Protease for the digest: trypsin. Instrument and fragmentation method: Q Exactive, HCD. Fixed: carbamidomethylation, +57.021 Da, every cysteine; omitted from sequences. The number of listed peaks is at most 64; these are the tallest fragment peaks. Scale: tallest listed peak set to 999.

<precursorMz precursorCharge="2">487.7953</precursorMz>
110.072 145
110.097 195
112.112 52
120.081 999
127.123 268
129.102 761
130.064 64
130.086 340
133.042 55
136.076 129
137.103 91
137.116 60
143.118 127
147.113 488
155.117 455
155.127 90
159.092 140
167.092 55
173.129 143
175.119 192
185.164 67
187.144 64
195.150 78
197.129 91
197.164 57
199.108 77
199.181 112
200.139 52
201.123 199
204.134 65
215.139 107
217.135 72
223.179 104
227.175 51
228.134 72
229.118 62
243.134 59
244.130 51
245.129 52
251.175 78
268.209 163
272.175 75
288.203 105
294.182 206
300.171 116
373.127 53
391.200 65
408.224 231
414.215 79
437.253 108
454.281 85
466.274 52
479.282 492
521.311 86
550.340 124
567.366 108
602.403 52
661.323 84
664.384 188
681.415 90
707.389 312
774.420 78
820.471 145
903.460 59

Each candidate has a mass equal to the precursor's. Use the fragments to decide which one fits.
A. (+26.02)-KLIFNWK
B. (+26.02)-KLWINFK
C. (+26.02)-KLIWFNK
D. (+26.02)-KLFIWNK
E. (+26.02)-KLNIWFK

Best fit: B
b and y ions that find a matching peak: 4 for A, 10 for B, 6 for C, 4 for D and 6 for E.

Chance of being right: 0.90
Fragment matches:
| m/z | ion |
|---|---|
| 120.081 | F immonium |
| 129.102 | y1-18 |
| 479.282 | parent-17^2 |
| 147.113 | y1 |
| 155.117 | b1 |
| 130.086 | y1-17 |
| 707.389 | y5 |
| 127.123 | a1 |
| 408.224 | y3 |
| 294.182 | y2 |
| 664.384 | b5-17 |
| 820.471 | y6 |
| 159.092 | W immonium |
| 550.340 | b4-17 |
| 300.171 | int(LW) |
| 437.253 | b3-17 |
| 567.366 | b4 |
| 681.415 | b5 |
| 521.311 | y4 |
| 454.281 | b3 |
| 414.215 | int(WIN) |
| 251.175 | b2-17 |
| 272.175 | int(LW-28) |
| 228.134 | int(IN) |
| 391.200 | y3-17 |
| 200.139 | int(IN-28) |